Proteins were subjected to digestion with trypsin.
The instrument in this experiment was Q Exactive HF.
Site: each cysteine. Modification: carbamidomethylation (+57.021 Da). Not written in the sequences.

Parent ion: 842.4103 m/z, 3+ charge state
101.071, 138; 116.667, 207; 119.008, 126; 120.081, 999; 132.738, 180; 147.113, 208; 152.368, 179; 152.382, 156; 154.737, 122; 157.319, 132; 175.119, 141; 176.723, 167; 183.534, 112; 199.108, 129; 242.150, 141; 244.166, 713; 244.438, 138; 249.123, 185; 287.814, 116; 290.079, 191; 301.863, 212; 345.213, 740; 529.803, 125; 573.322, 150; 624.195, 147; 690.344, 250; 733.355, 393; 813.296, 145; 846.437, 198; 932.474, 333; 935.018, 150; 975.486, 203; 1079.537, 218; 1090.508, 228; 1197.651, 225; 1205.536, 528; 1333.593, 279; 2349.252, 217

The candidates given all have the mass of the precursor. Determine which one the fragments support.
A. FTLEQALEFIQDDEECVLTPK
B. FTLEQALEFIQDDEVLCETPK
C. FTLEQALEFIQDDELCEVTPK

Option C: FTLEQALEFIQDDELCEVTPK.

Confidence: 99%
Annotated peaks:
immonium Q 101.071
immonium F 120.081
y1 147.113
TP internal 199.108
IQ internal 242.150
y2 244.166
b2 249.123
CE internal 290.079
y3 345.213
y5 573.322
b6 690.344
y6 733.355
y7 846.437
b8 932.474
y8 975.486
b9 1079.537
y9 1090.508
y10 1205.536
y11 1333.593